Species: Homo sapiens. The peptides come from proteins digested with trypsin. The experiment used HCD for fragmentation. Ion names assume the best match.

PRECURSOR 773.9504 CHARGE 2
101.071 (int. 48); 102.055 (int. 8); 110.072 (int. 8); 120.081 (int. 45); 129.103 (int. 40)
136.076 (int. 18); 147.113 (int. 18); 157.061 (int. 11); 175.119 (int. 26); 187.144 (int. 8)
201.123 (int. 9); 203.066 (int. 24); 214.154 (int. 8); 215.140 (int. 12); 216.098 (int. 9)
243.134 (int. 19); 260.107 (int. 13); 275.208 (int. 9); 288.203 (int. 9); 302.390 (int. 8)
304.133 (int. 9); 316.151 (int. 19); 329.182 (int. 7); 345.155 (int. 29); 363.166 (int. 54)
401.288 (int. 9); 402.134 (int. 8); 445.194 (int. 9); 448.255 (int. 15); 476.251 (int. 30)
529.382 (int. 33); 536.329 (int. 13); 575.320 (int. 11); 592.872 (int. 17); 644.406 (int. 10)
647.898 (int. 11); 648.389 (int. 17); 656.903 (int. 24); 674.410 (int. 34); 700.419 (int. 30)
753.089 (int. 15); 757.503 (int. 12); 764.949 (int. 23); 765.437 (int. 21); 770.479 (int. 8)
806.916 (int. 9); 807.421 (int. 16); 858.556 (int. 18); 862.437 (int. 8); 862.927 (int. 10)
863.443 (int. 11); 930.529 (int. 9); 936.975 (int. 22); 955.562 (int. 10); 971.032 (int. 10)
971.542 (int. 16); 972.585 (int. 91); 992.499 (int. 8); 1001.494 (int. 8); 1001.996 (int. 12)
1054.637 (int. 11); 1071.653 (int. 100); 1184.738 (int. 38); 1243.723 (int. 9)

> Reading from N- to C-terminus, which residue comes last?
Arginine (R)

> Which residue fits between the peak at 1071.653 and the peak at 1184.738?
The difference is 113.085, which corresponds to leucine or isoleucine (L/I), residue mass 113.084.

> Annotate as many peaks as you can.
[(175.119, "y1 +R"), (288.203, "y2 +I"), (401.288, "y3 +L"), (529.382, "y4 +K"), (644.406, "y5 +D"), (972.585, "y8 +NTL"), (1071.653, "y9 +V"), (536.329, "y9^2+"), (1184.738, "y10 +I"), (592.872, "y10^2+"), (656.903, "y11^2+ +Q"), (700.419, "y12^2+ +S"), (363.166, "b3 +FSQ"), (476.251, "b4 +I"), (575.320, "b5 +V"), (955.562, "y8-NH3"), (647.898, "y11-H2O^2+"), (648.389, "y11-NH3^2+"), (345.155, "b3-H2O"), (1001.494, "b9-NH3"), (448.255, "a4"), (764.949, "precursor-H2O^2+"), (765.437, "precursor-NH3^2+"), (187.144, "int TL-CO"), (215.140, "int TL"), (216.098, "int SQ"), (329.182, "int SQI"), (101.071, "immonium Q"), (120.081, "immonium F")]

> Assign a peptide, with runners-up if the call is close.
FSQIVNTLDKLIR
Reliability: almost certain, 99%

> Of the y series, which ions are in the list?
y1, y2, y3, y4, y5, y8, y9, y10, y11 and y12.

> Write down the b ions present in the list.
b3, b4 and b5.

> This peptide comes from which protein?
Ephrin type-B receptor 3 (EPHB3, P54753), residues 885 to 897.